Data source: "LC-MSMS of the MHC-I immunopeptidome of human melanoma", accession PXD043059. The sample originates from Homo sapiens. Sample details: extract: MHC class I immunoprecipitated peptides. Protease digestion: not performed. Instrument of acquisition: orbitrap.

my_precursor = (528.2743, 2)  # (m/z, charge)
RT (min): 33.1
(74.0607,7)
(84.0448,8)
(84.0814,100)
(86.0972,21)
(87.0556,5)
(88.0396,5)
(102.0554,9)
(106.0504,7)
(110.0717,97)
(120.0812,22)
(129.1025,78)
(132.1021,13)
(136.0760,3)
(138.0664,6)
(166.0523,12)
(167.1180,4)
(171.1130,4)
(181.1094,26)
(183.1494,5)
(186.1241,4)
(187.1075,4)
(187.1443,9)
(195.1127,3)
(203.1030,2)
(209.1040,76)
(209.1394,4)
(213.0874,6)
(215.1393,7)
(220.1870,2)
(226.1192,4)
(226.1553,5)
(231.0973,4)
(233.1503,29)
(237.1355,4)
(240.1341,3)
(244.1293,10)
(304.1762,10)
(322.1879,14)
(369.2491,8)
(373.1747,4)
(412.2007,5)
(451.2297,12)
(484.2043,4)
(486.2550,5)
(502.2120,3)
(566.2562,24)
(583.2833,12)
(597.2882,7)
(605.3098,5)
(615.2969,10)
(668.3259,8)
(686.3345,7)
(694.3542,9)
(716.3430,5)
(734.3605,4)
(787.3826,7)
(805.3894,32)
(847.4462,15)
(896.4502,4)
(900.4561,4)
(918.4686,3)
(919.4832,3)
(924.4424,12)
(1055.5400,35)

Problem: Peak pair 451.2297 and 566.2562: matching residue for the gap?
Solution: Gap: 115.0265 | Match: aspartate (D) | Residue mass: 115.0269

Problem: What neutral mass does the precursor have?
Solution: 1054.534 Da, found by subtracting 1.00728 from the m/z and multiplying the difference by 2.

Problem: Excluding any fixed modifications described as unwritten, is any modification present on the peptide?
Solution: The answer is no.

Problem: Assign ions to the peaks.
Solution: 132.1021 y1, 233.1503 y2, 605.3098 y5, 734.3605 y6, 847.4462 y7, 918.4686 y8, 209.1040 b2, 322.1879 b3, 451.2297 b4, 226.1192 b4^2, 566.2562 b5, 694.3542 b6, 412.2007 b7^2, 924.4424 b8, 215.1393 y2-H2O, 237.1355 y4-NH3^2, 716.3430 y6-H2O, 304.1762 b3-H2O, 805.3894 b7-H2O, 181.1094 a2, 896.4502 a8, 1055.5400 parent, 203.1030 int ET-CO, 213.0874 int ET-H2O, 231.0973 int ET, 244.1293 int DK, 373.1747 int EDK, 486.2550 int IEDK, 502.2120 int EDKE, 74.0607 imm(T), 84.0448 imm(E-H2O), 84.0814 imm(K-NH3), 86.0972 imm(L/I), 88.0396 imm(D), 102.0554 imm(E), 110.0717 imm(H)

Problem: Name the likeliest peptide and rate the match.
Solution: HAIEDKETI (confident)

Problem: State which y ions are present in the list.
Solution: y1, y2, y5, y6, y7 and y8.

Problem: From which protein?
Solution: Scaffold attachment factor B1 (SAFB, Q15424), residues 181 to 189.

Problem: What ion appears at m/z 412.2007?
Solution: m/z 412.2007 is b7^2: the first 7 residues (HAIEDKE), charge 2+.